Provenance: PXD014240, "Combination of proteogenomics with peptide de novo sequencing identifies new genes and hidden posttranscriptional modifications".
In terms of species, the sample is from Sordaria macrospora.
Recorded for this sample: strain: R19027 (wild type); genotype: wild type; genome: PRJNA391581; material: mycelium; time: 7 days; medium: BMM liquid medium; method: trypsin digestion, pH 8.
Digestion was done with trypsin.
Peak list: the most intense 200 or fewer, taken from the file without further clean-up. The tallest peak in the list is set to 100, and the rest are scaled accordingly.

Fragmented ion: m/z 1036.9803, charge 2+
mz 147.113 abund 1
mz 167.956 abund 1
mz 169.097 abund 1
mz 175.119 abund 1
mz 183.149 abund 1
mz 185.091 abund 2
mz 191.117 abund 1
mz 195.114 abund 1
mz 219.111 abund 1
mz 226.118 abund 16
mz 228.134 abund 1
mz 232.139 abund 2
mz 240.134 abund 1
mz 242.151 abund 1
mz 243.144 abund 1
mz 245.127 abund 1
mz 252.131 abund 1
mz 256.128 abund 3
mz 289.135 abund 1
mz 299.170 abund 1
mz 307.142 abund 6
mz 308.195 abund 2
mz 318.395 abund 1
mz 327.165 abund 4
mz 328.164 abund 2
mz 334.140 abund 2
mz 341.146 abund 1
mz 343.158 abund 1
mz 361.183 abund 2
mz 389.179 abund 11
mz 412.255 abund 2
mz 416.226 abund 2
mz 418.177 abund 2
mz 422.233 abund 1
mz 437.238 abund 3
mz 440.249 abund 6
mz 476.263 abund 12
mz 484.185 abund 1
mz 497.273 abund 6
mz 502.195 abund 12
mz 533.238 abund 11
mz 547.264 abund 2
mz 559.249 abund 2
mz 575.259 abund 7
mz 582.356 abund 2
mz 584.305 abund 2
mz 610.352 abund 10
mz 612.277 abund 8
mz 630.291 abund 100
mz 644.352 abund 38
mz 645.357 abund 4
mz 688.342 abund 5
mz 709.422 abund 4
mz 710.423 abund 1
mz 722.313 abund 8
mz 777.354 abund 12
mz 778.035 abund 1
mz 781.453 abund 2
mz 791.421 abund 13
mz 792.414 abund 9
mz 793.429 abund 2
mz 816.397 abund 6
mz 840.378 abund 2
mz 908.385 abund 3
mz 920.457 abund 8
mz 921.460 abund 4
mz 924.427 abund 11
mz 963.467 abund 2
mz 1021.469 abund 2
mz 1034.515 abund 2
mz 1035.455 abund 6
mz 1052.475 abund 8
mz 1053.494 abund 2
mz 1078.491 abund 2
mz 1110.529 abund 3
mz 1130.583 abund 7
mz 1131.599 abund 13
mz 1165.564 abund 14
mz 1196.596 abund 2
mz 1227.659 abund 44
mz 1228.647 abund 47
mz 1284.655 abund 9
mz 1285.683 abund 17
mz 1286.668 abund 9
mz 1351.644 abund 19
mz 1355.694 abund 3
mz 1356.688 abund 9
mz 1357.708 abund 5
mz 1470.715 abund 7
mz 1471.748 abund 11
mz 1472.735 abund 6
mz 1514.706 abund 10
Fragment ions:
m/z 147.113: y1 +K
m/z 307.142: y2 +C[Carbamidomethyl]
m/z 533.238: y4 +PE
m/z 630.291: y5 +P
m/z 777.354: y6 +F
m/z 924.427: y7 +F
m/z 1052.475: y8 +Q
m/z 1165.564: y9 +L
m/z 1351.644: y10 +W
m/z 1514.706: y11 +Y
m/z 219.111: b2 +FA
m/z 334.140: b3 +D
m/z 559.249: b5 +PQ
m/z 722.313: b6 +Y
m/z 908.385: b7 +W
m/z 1021.469: b8 +L
m/z 418.177: y3-H2O
m/z 612.277: y5-H2O
m/z 191.117: a2
m/z 341.146: int DPQ
m/z 389.179: int PQY
m/z 484.185: int PPEC[Carbamidomethyl]
m/z 575.259: int PQYW
m/z 688.342: int PQYWL
m/z 816.397: int PQYWLQ
Rank 1: FADPQYWLQFFPPEC[Carbamidomethyl]K
Conf.: 0.99
Other candidates: -
Modifications: carbamidomethylation on C15
Elemental formula: C101H133N21O25S
Explained intensity: 39%
Bonds covered: 12 of 15
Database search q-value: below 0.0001
From protein: leucine--tRNA ligase (SMACR_08166, A0A8S8ZKG9)
Position in protein: 211-226
Species: Sordaria macrospora
Precursor neutral mass: 2071.946 Da
Residues whose order the peaks leave open: F1-A2, P4-Q5, P13-E14
Probable second peptide in the scan: SPAALGIVAQSSNGGVNIDAGPPIEFPAPFGR (3+, m/z 1036.20): y1 175.119, b2 185.091, y2 232.139, b3 256.128, b4 327.165, b5 440.249, y4 476.263, b6 497.273, b7 610.352, y6 644.352, b8 709.422, y7 791.421, y8 920.457